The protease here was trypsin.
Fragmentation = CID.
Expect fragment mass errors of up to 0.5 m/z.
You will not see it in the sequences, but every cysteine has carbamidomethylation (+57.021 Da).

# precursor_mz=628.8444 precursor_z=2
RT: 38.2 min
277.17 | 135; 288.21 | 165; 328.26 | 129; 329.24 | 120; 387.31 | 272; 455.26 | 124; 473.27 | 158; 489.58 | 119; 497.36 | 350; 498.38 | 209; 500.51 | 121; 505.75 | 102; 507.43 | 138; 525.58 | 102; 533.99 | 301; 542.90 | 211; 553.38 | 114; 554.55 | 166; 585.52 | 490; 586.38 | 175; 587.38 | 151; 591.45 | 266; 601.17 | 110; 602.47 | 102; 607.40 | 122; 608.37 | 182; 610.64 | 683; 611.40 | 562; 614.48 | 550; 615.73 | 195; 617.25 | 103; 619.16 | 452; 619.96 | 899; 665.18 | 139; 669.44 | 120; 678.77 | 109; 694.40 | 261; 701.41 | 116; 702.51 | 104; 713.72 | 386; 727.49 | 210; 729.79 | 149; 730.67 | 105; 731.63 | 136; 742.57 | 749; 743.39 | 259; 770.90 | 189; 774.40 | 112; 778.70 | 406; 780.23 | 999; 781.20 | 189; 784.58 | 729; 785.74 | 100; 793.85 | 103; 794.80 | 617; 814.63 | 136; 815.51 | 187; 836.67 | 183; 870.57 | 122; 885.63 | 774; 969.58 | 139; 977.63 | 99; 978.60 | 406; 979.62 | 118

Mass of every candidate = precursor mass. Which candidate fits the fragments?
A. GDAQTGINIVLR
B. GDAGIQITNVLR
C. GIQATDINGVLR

Answer A: GDAQTGINIVLR. Tally of matched b and y ions: 12 for A, 7 for B and 5 for C.

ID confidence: strong
Peak identities:
288.21,y2
387.31,y3
500.51,y4
614.48,y5
727.49,y6
784.58,y7
885.63,y8
507.43,y9++
542.90,y10++
473.27,b5
870.57,b9
969.58,b10
455.26,b5-H2O
619.96,p-H2O++
785.74,y7 iso1